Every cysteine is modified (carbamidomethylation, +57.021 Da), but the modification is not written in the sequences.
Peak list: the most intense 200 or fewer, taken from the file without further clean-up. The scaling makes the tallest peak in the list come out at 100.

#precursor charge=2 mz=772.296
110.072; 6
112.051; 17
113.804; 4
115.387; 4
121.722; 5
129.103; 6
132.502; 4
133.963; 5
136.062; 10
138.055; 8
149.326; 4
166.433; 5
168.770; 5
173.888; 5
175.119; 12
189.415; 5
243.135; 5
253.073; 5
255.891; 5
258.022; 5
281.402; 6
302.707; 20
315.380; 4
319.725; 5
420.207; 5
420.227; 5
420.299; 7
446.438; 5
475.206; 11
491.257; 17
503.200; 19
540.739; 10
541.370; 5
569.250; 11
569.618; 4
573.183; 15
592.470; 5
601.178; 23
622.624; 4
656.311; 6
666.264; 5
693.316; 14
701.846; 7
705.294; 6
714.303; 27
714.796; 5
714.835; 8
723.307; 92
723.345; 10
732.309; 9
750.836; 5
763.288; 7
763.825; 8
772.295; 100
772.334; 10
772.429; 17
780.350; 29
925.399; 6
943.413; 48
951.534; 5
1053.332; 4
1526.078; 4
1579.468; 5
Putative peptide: (pyro)-QNT(ph)GHYSSDNTTR
Probability: 0.99
Modifications: cyclisation to pyroglutamate on the N-terminus and phosphorylation on T3 | Chemical formula: C58H87N20O28P | Share of listed intensity explained: 56% | Bond coverage: 7 of 12 | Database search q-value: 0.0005 | Protein: Tomoregulin-2 (TMEFF2, Q9UIK5)
Identified fragments: immonium H 110.072, y(1) 175.119, y(4) 491.257, b(5)-H3PO4 503.200, y(9)^2 540.739, y(10)^2 569.250, a(5) 573.183, b(5) 601.178, b(6)-H3PO4 666.264, y(6) 693.316, p-H3PO4^2 723.307, p-H2O^2 763.288, p^2 772.295, y(7) 780.350, y(8)-H2O 925.399, y(8) 943.413, b(9) 1053.332

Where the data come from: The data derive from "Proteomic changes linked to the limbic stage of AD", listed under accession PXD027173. The analysed material came from Homo sapiens. Postmortem brain regions affected in the limbic stage of Alzheimer's disease (Braak III-IV) were compared with control brains by global proteomics, acetylation stoichiometry and phosphoproteomics. The regions are total hippocampus, CA1, entorhinal cortex and perirhinal cortex. Only 7 runs are deposited here, all from Alzheimer's disease tissue, mostly phosphoproteome runs. Sample details: material: brain tissue, hippocampal formation; clinical group: Alzheimer's disease (Braak stage III-IV); extract: Fe(III)-IMAC phosphopeptide enrichment. Proteolysis was carried out with trypsin. Fragment spectra were generated by HCD and measured on Q Exactive HF.